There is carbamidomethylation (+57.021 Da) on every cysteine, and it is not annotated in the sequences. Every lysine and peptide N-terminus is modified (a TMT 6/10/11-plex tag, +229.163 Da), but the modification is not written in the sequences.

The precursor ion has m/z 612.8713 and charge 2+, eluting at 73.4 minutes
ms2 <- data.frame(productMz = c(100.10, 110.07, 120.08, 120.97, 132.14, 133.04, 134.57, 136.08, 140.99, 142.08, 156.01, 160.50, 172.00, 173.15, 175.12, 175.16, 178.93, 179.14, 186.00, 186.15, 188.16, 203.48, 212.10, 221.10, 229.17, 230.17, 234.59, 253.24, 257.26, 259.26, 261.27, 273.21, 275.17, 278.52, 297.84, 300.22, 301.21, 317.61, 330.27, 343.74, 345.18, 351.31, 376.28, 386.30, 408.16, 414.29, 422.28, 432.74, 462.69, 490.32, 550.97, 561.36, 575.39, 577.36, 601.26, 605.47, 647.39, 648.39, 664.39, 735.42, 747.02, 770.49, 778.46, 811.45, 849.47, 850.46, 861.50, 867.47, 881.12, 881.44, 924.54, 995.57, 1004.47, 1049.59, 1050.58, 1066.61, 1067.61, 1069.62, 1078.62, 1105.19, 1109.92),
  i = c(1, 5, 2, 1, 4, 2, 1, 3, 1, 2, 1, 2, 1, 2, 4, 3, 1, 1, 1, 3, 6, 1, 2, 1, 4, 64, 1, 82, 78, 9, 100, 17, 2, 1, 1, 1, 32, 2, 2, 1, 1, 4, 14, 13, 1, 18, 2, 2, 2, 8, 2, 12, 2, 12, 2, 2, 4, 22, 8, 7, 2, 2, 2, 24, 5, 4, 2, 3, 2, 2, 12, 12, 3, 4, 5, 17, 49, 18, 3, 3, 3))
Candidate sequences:
* AIYSANK (0.99)
PTMs: only the fixed ones | Calculated monoisotopic mass: 1223.7280 Da | Matched intensity: 35% | From protein: Sortilin-related receptor (MGAL_10B015520, A0A8B6DU92) | Residues: 987-993 | Organism: Mytilus galloprovincialis | Order not shown by the fragments: none
Marked peaks:
136.08	Imm-Y
230.17	tag ion
273.21	a1
301.21	b1
376.28	y1
386.30	a2
414.29	b2
490.32	y2
561.36	y3
577.36	b3
648.39	y4
664.39	b4
735.42	b5
811.45	y5
849.47	b6
924.54	y6

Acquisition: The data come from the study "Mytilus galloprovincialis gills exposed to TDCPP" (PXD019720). The sample material stems from Mytilus galloprovincialis. Conditions of this sample: run type: fraction series; material: gills; mixed conditions: control, solvent control (acetone) and TDCPP 10 µg/L at 7 and 28 days; extract: high pH reversed-phase peptide fraction; fraction: fraction 6. Enzyme: trypsin. Mass spectrometer used: LTQ Orbitrap Elite.